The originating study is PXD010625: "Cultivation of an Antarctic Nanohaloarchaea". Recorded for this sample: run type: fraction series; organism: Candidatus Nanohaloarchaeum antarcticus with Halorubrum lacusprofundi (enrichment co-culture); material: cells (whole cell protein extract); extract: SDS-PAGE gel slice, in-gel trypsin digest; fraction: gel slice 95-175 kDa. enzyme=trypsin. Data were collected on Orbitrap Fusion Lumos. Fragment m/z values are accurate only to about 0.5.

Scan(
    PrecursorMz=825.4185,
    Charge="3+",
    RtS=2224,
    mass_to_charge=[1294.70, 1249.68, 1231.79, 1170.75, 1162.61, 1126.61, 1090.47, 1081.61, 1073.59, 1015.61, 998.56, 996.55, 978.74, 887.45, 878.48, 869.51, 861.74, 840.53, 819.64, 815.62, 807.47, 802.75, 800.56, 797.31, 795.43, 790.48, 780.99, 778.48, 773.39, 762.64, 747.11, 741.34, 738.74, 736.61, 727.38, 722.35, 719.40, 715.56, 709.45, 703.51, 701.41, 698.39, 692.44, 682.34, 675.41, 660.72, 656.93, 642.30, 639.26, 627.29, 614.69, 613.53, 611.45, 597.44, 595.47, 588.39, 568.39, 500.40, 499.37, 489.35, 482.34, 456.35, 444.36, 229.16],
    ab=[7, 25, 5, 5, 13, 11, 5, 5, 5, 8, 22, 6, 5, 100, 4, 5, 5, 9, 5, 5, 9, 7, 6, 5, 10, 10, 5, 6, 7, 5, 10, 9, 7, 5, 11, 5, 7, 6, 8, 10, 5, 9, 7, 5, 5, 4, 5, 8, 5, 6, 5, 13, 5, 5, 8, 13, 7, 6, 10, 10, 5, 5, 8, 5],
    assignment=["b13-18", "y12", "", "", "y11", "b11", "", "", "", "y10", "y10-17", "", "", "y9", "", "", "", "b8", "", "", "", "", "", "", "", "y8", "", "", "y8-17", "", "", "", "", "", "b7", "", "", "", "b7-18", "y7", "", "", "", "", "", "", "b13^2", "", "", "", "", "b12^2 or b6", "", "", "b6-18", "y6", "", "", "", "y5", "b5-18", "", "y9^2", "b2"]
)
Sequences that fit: {"VETGILNIGDNVSFQPSDVGGEVK": "high"}
Mods: none
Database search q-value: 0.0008
Observed mass: 2473.234 Da
Stretches of unproven order: V1-E2, T3-N7, G9-N11, G20-K24